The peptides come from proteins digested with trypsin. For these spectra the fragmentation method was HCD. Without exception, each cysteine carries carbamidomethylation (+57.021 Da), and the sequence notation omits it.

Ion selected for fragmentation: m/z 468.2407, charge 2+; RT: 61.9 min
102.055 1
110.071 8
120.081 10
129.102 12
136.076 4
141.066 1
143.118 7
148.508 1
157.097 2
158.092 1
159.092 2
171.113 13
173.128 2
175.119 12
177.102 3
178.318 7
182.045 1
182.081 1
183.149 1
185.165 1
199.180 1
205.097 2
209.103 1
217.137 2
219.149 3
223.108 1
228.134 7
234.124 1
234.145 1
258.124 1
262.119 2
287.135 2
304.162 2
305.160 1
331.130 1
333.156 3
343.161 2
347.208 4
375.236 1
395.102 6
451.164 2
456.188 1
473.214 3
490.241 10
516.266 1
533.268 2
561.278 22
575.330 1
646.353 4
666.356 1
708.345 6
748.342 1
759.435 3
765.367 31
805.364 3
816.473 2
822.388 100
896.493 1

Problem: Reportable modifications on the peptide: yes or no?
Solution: Nope.

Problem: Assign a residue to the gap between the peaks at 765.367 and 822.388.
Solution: Subtraction gives 57.021, which matches the residue mass of glycine (G) (57.021).

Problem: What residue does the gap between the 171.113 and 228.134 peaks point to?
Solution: The gap equals 57.021 and corresponds to glycine (G), which has a residue mass of 57.021.

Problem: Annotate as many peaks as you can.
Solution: y1 +R (175.119), y2 +E (304.162), y3 +W (490.241), y4 +A (561.278), y5 +F (708.345), y6 +G (765.367), y7 +G (822.388), b2 +IG (171.113), b3 +G (228.134), y1-NH3 (158.092), y2-NH3 (287.135), y3-NH3 (473.214), y6-NH3 (748.342), y7-NH3 (805.364), a2 (143.118), internal GF-CO (177.102), internal GF (205.097), internal AW (258.124), internal GGF (262.119), internal GGFA (333.156), imm E (102.055), imm F (120.081), imm W (159.092)

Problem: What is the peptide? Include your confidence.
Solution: IGGFAWER
Posterior probability: 85%
Also possible: LGGFAWER, 10%